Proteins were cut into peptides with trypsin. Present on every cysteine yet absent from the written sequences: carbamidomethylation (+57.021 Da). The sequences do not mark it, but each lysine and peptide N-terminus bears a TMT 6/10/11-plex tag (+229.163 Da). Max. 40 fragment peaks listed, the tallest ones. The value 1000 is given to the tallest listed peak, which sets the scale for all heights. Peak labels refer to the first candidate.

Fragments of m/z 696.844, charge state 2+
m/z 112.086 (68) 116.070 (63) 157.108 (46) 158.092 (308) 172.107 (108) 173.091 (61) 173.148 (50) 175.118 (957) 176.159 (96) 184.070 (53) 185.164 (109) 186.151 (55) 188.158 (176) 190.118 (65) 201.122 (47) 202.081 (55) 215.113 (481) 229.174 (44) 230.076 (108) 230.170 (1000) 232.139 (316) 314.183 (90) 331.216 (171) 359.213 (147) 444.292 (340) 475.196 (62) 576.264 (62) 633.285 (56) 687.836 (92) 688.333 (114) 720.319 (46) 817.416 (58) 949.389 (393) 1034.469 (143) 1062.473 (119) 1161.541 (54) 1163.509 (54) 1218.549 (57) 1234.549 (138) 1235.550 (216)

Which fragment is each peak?
230.17: tag ion
175.12: y1
215.11: y2-NH3
949.39: b7
444.29: y4
232.14: y2
158.09: y1-NH3
331.22: a1
359.21: b1
1034.47: y10
1062.47: b8
688.33: precursor-NH3^2
230.08: internal-ND
687.84: precursor-H2O^2
314.18: y3-NH3
112.09: R-NH3 immonium
576.26: b3
817.42: y8
633.29: b4
202.08: internal-SN
1161.54: b9
184.07: internal-SN-H2O
157.11: y1-H2O
720.32: b5

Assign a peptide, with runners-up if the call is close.
EGCGSNDLVGR - 0.99

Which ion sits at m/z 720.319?
m/z: 720.319 | Ion: b5 | Description: the first 5 residues (EGCGS), charge 1+